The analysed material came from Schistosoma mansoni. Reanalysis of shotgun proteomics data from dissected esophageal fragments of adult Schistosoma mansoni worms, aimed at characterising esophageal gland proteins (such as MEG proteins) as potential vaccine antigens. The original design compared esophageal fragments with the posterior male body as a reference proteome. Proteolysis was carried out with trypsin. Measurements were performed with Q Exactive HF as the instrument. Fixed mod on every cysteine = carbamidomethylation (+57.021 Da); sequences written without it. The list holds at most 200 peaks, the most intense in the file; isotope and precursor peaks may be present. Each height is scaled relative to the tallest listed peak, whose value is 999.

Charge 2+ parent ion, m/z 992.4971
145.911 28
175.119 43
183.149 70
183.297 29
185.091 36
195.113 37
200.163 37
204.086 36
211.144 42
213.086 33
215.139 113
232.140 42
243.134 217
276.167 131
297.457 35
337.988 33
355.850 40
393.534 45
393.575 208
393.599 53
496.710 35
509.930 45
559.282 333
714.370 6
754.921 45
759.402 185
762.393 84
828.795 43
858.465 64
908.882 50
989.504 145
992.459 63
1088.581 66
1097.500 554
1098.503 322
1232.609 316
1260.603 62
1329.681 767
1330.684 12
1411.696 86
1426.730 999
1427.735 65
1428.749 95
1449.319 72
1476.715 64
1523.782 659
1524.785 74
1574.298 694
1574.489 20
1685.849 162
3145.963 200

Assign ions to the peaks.
175.12 y1+; 183.15 internal LP-CO; 185.09 internal SP; 195.11 internal PP; 211.14 internal LP; 215.14 a2+; 243.13 b2+; 276.17 y2+; 559.28 y5+; 759.40 y7+; 762.39 y15++; 858.47 y8+; 989.50 y9+; 1088.58 y10+; 1232.61 y12+; 1329.68 y13+; 1330.68 y13+ isotope; 1426.73 y14+; 1427.74 y14+ isotope; 1428.75 y14+ 2nd isotope; 1523.78 y15+; 1524.79 y15+ isotope

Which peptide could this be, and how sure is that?
IEMSPPPGSVMVSLPGETR, very high, 99%

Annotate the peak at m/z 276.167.
m/z 276.167 represents y2+, namely the last 2 residues (TR), charge 1+.

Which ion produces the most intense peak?
You are looking at y14+ at m/z 1426.730, which corresponds to the last 14 residues (PPGSVMVSLPGETR), charge 1+.

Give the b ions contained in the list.
b2.